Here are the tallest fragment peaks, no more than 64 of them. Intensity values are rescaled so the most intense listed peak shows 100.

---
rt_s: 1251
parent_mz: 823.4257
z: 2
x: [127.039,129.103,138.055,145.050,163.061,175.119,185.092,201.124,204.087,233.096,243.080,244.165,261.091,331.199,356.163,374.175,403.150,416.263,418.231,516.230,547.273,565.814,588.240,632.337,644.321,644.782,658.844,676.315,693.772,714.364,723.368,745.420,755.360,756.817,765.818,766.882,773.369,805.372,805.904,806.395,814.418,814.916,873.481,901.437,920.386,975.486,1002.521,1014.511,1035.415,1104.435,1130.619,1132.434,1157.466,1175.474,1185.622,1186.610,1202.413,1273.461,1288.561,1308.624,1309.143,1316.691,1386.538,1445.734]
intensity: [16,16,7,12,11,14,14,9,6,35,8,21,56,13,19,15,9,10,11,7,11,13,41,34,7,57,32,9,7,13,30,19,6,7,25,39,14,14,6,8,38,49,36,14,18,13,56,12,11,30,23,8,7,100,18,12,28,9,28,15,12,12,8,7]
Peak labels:
| m/z | ion |
|---|---|
| 1002.52 | y8 |
| 814.92 | precursor-NH3 2+ |
| 766.88 | y13 2+ |
| 814.42 | precursor-H2O 2+ |
| 873.48 | y7 |
| 632.34 | y5 |
| 658.84 | y11 2+ |
| 723.37 | y12 2+ |
| 1130.62 | y9 |
| 745.42 | y6 |
| 175.12 | y1 |
| 773.37 | b7 |
| 901.44 | b8 |
| 565.81 | y9 2+ |
| 714.36 | y12-H2O 2+ |
| 1014.51 | b9 |
| 1316.69 | y11 |
| 416.26 | y3 |
| 201.12 | b2 |
| 403.15 | internal SEGE |
| 516.23 | b5 |
| 1445.73 | y12 |
| 644.32 | b6 |
| 755.36 | b7-H2O |
Hits:
- LSEGEKEQISEQLR (99%)
Formula: C68H116N20O27
Calculated monoisotopic mass: 1644.8319 Da
Precursor error: +3.0 ppm
Bond coverage: 10 of 13
From protein: Microtubule-actin cross-linking factor 1, isoforms 1/2/3/4 (Macf1, Q9QXZ0)
Residues: 1499-1512
Observed mass: 1644.837 Da
Order not fixed by the main ion series: G4-E5, S10-E11, Q12-L13

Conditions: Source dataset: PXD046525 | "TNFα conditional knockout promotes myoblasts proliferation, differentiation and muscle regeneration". Sample source (organism): Mus musculus. Conditions of this sample: material: primary myoblasts; genotype: floxed control (Tnf flox); time: 2 days differentiation; extract: nuclear protein fraction. Protein cleavage by trypsin. Fragmentation by HCD; spectra measured on Orbitrap Exploris 480.